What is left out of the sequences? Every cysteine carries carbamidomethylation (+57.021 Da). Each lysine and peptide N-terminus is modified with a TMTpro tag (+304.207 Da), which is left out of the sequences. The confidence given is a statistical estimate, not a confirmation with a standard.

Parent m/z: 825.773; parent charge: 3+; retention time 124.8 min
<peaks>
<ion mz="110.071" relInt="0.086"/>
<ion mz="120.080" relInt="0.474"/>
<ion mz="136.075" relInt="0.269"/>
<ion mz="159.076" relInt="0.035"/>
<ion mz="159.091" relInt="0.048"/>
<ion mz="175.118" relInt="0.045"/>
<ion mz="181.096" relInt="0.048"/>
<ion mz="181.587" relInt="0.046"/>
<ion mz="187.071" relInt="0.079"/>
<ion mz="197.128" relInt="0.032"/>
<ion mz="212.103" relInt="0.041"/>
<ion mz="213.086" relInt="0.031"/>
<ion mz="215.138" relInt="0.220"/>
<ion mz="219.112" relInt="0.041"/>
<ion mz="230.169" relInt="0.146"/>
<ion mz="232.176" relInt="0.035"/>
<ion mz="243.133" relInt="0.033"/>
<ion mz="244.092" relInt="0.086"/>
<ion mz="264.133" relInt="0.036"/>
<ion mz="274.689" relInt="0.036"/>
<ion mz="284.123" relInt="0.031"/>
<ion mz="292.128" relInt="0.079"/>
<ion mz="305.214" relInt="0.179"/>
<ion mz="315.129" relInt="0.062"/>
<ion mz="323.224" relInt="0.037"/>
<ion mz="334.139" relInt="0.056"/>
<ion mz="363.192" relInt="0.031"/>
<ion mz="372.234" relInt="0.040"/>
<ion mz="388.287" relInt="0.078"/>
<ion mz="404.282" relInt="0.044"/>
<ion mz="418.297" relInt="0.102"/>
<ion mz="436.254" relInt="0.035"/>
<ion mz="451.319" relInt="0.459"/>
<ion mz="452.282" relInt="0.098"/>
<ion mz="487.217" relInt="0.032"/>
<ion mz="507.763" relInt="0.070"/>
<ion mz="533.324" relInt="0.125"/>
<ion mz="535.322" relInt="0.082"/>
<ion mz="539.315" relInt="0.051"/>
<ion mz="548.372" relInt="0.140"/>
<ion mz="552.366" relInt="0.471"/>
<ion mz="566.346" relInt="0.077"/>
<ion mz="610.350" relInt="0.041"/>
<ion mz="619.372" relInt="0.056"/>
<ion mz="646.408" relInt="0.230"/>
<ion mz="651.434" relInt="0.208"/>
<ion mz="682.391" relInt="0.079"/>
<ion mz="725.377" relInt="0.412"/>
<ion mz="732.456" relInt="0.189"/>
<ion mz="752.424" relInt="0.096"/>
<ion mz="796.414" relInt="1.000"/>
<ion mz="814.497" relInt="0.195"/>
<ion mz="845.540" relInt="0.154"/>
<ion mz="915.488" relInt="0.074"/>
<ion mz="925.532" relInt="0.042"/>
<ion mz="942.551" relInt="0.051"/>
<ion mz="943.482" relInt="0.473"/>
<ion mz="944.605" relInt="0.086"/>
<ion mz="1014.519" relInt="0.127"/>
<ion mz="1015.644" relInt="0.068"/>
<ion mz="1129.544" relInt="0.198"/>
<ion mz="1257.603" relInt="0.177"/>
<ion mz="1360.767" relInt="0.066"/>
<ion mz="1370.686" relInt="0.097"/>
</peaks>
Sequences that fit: {"FSADAFADQLYQYVTK": "confident"}
Chemical formula: C103[13C]14H173N21[15N]4O33; Monoisotopic mass: 2474.2979 Da; Matched intensity: 67%; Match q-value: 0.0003; Protein: Alpha-1,3/1,6-mannosyltransferase ALG2 (Alg2, Q9DBE8); Residues: 398-413; Taxon: Mus musculus
Interpreted peaks:
451.319	y1
552.366	y2
651.434	y3
814.497	y4
942.551	y5
452.282	b1
539.315	b2
610.350	b3
725.377	b4
796.414	b5
943.482	b6
1014.519	b7
1129.544	b8
1257.603	b9
1370.686	b10
925.532	y5-17
915.488	a6
159.076	internal-SA
187.071	internal-AD
219.112	internal-AF
244.092	internal-DQ
264.133	internal-YQ-28
292.128	internal-YQ
315.129	internal-ADQ
334.139	internal-DAF
120.080	imm(F)
136.075	imm(Y)
305.214	whole tag
Probable co-eluting peptide: LGGSLIVAFEGSPV, charge 2, m/z 825.48; its peaks: y2 215.138, b4 619.372, b5 732.456, b6 845.540, b7 944.605, b8 1015.644

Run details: Sample from Mus musculus. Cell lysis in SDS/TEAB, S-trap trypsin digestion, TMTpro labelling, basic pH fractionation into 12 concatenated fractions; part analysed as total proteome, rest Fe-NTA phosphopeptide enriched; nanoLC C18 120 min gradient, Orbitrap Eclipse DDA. The sample: material: chondrocytes; extract: total protein (unenriched); fraction: 02. Enzyme used for proteolysis: trypsin.